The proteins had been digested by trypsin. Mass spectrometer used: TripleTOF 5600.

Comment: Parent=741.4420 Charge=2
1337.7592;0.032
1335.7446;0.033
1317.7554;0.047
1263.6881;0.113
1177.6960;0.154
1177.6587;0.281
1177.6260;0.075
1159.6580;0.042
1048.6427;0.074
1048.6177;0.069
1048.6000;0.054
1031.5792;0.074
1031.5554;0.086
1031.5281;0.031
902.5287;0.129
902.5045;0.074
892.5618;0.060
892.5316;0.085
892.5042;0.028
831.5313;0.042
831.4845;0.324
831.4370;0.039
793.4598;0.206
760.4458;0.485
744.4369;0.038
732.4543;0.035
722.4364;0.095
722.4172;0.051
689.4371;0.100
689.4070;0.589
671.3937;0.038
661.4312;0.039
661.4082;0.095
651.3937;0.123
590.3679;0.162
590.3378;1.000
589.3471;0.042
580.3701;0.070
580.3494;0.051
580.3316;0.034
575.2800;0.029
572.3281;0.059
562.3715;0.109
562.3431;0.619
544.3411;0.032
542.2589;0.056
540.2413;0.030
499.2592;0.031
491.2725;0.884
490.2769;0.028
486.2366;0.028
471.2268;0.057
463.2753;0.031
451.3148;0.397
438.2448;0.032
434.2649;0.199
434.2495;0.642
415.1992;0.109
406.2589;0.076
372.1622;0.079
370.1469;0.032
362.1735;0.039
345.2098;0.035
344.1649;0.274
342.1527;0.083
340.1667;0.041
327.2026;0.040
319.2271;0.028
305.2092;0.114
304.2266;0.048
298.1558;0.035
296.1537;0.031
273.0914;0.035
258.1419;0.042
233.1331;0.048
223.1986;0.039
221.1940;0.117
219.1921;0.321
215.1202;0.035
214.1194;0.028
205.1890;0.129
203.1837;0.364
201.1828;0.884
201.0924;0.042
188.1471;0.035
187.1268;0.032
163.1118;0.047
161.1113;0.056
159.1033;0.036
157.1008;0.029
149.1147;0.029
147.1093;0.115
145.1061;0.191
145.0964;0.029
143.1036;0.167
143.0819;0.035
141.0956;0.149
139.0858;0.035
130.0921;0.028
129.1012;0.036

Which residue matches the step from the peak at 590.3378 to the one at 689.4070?
Between the peaks lies a gap of 99.0692, matching valine (V), for which the residue mass is 99.0684.

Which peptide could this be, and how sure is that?
[iTRAQ8plex]-EGVVAAAEK[iTRAQ8plex] - 99%

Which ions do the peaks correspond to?
143.0819 internal-AA, 214.1194 internal-AAA, 305.2092 whole tag, 327.2026 internal-GVVA, 406.2589 a1, 434.2495 b1, 451.3148 y1, 463.2753 a2, 491.2725 b2, 562.3431 a3, 572.3281 b3-H2O, 580.3701 y2, 590.3378 b3, 651.3937 y3, 671.3937 b4-H2O, 689.4070 b4, 722.4364 y4, 732.4543 a5, 760.4458 b5, 793.4598 y5, 831.4845 b6, 892.5316 y6, 902.5287 b7, 1031.5792 b8, 1048.6427 y8

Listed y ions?
y1, y2, y3, y4, y5, y6 and y8.

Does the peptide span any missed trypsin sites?
Zero missed sites.

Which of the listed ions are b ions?
b1, b2, b3, b4, b5, b6, b7 and b8.

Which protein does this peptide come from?
Alpha-synuclein (Snca, P37377), residues 13 to 21 (other genes whose proteins hold it: 1).